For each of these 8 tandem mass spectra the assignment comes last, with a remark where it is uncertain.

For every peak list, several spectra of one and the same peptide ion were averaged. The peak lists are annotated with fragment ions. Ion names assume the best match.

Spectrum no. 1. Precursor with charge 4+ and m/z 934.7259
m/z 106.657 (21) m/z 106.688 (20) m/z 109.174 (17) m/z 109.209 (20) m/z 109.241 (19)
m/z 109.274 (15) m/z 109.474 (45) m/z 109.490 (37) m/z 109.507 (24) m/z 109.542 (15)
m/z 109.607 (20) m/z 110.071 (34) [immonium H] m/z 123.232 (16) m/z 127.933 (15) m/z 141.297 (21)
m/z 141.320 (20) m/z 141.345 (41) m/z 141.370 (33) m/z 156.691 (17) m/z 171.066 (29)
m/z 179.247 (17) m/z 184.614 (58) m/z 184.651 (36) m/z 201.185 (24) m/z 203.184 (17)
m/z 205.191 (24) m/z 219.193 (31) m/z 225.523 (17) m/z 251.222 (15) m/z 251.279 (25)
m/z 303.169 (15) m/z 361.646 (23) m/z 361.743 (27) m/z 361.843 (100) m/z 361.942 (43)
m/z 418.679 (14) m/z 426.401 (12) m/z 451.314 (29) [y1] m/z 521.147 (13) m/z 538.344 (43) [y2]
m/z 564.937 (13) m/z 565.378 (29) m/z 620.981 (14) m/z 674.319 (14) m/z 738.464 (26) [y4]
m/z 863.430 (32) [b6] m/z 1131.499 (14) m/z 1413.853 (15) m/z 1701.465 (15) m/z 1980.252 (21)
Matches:
  [iTRAQ8plex]-GSEIGDFLTM[Oxidation]HPAVNC[Carbamidomethyl]ISFTGGDTGISISK[iTRAQ8plex], about even, 60%

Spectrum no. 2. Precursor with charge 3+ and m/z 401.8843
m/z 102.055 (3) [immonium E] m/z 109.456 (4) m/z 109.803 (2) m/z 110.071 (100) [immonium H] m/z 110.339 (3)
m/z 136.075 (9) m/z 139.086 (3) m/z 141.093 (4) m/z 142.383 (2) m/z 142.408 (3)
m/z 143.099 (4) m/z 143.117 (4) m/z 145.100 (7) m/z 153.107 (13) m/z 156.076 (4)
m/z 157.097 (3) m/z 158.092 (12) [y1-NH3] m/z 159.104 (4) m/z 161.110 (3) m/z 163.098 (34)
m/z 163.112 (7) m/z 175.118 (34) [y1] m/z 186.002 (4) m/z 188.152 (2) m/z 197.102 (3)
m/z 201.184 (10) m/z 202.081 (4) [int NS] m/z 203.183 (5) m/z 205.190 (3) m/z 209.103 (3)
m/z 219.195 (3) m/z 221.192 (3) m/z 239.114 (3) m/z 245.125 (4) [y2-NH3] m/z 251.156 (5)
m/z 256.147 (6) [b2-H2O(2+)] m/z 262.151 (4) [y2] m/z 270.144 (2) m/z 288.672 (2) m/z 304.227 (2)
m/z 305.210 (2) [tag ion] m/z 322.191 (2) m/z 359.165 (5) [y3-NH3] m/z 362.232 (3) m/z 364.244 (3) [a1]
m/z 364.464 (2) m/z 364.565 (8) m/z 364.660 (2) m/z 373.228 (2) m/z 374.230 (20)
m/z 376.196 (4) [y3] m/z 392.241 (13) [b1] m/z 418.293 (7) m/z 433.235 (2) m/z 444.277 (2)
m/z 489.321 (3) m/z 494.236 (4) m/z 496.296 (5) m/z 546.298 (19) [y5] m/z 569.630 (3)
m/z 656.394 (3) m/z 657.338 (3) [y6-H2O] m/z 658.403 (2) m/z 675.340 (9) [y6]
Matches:
  [iTRAQ8plex]-SHEGINSR, almost certain, 99%
Molecular formula: C42[13C]7H82N17[15N]O17 | Theoretical neutral mass: 1202.6311 Da | Order taken from the database: G4-I5

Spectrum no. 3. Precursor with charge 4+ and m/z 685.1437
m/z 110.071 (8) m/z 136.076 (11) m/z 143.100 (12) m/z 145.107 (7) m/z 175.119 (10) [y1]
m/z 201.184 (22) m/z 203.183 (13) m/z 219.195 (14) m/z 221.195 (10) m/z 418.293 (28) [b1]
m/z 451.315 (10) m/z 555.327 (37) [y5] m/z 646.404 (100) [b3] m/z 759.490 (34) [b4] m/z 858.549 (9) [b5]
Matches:
  [iTRAQ8plex]-LLDIVAC[Carbamidomethyl]TTAFGPSK[iTRAQ8plex]PPVSR, highly likely, 90%
Molecular formula: C109[13C]14H205N31[15N]2O34S | Theoretical neutral mass: 2736.5458 Da | Protein: Protein REDUCED CHLOROPLAST COVERAGE 2 (REC2, F4JKH6) | Order taken from the database: L2-D3, A6-K15, P16-S19

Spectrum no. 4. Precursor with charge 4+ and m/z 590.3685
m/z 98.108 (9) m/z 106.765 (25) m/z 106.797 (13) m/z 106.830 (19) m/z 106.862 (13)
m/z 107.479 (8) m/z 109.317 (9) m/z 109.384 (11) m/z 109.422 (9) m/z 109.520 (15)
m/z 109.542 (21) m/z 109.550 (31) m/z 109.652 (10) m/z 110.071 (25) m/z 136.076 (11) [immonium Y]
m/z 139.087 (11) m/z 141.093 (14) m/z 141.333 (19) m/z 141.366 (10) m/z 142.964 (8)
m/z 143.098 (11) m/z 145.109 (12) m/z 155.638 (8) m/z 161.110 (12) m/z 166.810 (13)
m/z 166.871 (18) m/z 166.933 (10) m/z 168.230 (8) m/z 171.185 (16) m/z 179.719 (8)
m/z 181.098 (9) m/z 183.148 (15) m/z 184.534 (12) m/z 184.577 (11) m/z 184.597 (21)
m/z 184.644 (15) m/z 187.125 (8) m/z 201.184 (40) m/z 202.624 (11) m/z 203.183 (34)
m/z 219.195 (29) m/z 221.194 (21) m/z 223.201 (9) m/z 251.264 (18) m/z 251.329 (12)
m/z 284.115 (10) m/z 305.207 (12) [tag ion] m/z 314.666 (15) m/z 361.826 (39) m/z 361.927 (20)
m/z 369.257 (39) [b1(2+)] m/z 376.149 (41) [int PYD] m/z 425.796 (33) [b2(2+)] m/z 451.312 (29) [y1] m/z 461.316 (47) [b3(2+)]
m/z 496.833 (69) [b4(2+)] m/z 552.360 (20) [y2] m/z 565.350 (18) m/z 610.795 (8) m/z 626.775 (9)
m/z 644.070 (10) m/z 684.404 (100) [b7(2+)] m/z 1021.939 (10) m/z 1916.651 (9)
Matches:
  [iTRAQ8plex]-K[iTRAQ8plex]IAAPYDLVVQTK[iTRAQ8plex], almost certain, 99%
Molecular formula: C88[13C]21H184N25[15N]3O28 | Theoretical neutral mass: 2357.4450 Da | Protein: Pyridoxal 5'-phosphate synthase subunit PDX1.1 (PDX11, O80448) | Order taken from the database: P5-D7, L8-Q11

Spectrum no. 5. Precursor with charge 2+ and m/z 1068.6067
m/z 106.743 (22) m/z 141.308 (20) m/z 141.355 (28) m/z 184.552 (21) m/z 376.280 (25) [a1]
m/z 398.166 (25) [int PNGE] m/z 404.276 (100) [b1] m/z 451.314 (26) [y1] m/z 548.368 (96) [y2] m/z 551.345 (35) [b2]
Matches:
  [iTRAQ8plex]-VFPNGEVQYLHPK[iTRAQ8plex], highly likely, 90%
Molecular formula: C86[13C]14H154N24[15N]2O25 | Theoretical neutral mass: 2135.1989 Da | Order taken from the database: P3-H11

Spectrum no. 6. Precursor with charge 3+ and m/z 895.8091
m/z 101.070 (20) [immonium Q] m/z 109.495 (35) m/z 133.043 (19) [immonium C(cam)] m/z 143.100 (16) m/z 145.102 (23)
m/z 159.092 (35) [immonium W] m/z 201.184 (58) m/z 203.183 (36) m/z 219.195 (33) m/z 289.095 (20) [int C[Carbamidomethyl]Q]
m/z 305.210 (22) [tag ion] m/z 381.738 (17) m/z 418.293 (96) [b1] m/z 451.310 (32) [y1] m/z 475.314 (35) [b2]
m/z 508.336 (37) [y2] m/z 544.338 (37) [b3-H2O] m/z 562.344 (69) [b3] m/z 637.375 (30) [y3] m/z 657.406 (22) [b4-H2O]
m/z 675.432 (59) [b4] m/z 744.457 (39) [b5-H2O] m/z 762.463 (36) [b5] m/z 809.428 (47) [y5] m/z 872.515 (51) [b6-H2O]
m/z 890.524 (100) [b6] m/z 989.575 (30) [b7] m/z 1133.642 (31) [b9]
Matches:
  [iTRAQ8plex]-IGSLSQVSGVLGC[Carbamidomethyl]QWGDEGK[iTRAQ8plex], almost certain, 99%
Molecular formula: C102[13C]14H189N31[15N]2O37S | Theoretical neutral mass: 2684.4053 Da | Protein: Adenylosuccinate synthetase, chloroplastic (PURA, Q96529) | Order taken from the database: S8-G9, V10-W15, G16-D17

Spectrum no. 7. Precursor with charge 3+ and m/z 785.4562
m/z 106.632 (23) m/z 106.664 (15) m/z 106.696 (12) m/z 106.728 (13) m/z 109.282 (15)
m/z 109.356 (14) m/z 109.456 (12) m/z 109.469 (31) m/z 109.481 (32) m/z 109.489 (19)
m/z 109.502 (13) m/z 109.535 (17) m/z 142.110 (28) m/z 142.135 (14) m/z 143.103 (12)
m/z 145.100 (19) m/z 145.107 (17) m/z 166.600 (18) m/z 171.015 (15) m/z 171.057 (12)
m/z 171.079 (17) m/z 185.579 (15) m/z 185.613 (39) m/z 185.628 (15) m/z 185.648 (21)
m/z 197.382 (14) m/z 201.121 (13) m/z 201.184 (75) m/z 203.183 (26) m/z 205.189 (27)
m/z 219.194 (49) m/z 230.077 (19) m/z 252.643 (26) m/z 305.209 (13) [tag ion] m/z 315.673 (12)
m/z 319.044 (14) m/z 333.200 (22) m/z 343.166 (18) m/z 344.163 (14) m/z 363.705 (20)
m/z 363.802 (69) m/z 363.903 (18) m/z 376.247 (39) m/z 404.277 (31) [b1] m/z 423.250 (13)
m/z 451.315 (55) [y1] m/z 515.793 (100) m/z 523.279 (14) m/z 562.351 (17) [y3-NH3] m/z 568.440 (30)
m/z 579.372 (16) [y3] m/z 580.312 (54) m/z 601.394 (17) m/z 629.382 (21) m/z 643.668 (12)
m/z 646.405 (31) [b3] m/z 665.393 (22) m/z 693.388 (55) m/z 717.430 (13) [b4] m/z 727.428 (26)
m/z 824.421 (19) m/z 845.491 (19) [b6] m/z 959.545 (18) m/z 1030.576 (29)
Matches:
  [iTRAQ8plex]-VIEAGAN[Deamidated]ALVAGSAVFGAK[iTRAQ8plex], highly likely, 90%
Molecular formula: C92[13C]14H176N26[15N]2O31 | Theoretical neutral mass: 2353.3467 Da | Protein: Ribulose-5-phosphate-3-epimerase, chloroplastic (RPE, Q9SAU2) | Order taken from the database: I2-E3, G5-A6, N7-F16, G17-A18

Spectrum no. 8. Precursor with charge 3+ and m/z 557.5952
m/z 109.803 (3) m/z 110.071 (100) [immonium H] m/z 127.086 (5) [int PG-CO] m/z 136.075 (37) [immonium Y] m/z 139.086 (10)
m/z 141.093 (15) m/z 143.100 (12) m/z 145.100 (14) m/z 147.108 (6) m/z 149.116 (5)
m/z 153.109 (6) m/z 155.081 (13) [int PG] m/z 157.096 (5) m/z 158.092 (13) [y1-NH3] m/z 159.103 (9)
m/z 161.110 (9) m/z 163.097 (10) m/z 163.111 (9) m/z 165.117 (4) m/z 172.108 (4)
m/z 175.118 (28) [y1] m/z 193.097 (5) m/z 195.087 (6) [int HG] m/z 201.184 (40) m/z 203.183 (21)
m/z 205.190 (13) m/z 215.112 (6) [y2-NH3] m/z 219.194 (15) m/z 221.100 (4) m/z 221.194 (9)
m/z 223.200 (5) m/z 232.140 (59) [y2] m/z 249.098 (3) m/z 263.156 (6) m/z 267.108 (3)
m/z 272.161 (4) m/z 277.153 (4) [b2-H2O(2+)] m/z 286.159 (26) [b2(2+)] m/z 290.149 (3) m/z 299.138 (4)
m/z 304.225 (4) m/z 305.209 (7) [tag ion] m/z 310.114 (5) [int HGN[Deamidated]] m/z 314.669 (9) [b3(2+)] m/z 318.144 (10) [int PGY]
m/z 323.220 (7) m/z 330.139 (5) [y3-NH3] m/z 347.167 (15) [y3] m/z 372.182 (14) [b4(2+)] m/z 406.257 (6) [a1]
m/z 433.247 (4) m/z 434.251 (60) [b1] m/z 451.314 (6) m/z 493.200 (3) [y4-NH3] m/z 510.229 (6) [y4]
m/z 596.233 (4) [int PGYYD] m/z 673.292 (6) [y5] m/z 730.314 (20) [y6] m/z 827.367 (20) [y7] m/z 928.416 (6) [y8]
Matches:
  [iTRAQ8plex]-EHGN[Deamidated]TPGYYDGR, almost certain, 99%
Molecular formula: C65[13C]7H103N20[15N]O25 | Theoretical neutral mass: 1669.7639 Da | Order taken from the database: none

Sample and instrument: Sample source (organism): Arabidopsis thaliana. Spectra were acquired by HCD fragmentation.